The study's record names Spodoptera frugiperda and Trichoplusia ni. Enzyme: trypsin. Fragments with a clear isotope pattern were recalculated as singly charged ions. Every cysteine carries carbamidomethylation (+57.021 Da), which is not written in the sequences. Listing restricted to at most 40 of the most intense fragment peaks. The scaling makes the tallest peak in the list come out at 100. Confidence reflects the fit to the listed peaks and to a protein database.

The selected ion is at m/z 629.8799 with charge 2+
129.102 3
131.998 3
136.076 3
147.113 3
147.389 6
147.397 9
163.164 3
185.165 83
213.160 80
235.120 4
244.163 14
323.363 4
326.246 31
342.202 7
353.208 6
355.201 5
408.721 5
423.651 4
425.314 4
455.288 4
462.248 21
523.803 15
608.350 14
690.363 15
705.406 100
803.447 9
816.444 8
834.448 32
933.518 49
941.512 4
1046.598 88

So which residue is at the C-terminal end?
Lysine [K].

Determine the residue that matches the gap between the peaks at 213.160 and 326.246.
The difference is 113.086, which corresponds to leucine or isoleucine (L/I), residue mass 113.084.

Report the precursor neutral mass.
Mass (neutral) 1257.745 Da, computed as (m/z − 1.00728) × 2.

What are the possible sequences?
VILVEPHVQPK
P(correct): 0.99
Other contenders: -

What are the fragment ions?
y6 (705.406); y9 (1046.598); a2 (185.165); b2 (213.160); y8 (933.518); y7 (834.448); b3 (326.246); int PHVQ (462.248); y9++ (523.803); y5 (608.350); y2 (244.163); y7-H2O (816.444); int LVE (342.202); y6++ (353.208); y7-H2O++ (408.721); y3-NH3 (355.201); b4 (425.314); int ILVE (455.288); int PH (235.120); y1 (147.113); y1-H2O (129.102)

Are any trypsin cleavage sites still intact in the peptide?
None present.